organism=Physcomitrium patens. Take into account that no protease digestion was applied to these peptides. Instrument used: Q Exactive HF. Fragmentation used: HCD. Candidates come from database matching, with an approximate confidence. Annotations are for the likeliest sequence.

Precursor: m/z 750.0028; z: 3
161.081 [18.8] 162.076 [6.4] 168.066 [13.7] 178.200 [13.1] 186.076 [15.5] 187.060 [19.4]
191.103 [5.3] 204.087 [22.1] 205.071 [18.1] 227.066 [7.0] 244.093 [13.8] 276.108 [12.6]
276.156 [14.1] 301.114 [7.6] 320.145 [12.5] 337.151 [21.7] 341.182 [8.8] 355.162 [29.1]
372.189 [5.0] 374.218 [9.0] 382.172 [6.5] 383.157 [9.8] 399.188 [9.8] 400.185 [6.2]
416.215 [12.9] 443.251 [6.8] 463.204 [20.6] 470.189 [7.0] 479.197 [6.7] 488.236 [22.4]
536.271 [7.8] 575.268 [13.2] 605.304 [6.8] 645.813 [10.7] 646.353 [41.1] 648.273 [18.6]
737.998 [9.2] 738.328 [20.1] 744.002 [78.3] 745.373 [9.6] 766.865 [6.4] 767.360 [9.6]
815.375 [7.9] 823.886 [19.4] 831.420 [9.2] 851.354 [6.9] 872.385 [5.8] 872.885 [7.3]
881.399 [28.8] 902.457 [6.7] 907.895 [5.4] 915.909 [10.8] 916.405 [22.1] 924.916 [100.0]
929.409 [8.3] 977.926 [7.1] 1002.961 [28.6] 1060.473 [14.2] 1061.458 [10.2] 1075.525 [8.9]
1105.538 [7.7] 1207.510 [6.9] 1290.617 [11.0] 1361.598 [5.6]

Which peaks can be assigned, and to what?
- y2 +KE, 276.156
- y4 +PD, 488.236
- y5 +S, 575.268
- y7 +GL, 745.373
- y10 +SDK, 1075.525
- y12 +SQ, 1290.617
- y12++, 645.813
- y14++ +NQ, 766.865
- y15++ +N, 823.886
- y16++ +D, 881.399
- y17++ +S, 924.916
- y19++ +GV, 1002.961
- y20++ +D, 1060.473
- b2 +QD, 244.093
- b3 +G, 301.114
- b4 +V, 400.185
- b18++, 929.409
- y15-NH3++, 815.375
- y16-NH3++, 872.885
- y17-H2O++, 915.909
- y17-NH3++, 916.405
- b2-NH3, 227.066
- b4-H2O, 382.172
- b4-NH3, 383.157
- b5-NH3, 470.189
- b19-H2O++, 977.926
- a4, 372.189
- parent-H2O+++, 744.002
- internal PDK, 341.182
- y14++ 13C, 767.360

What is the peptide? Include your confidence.
QDGVSDNNQSQSDKGLSPDKE, 99%

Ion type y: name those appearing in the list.
y2, y4, y5, y7, y10, y12, y14, y15, y16, y17, y19 and y20.

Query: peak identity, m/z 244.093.
Ion b2 is the peak at m/z 244.093: the first 2 residues (QD), charge 1+.

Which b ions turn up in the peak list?
b2, b3, b4 and b18.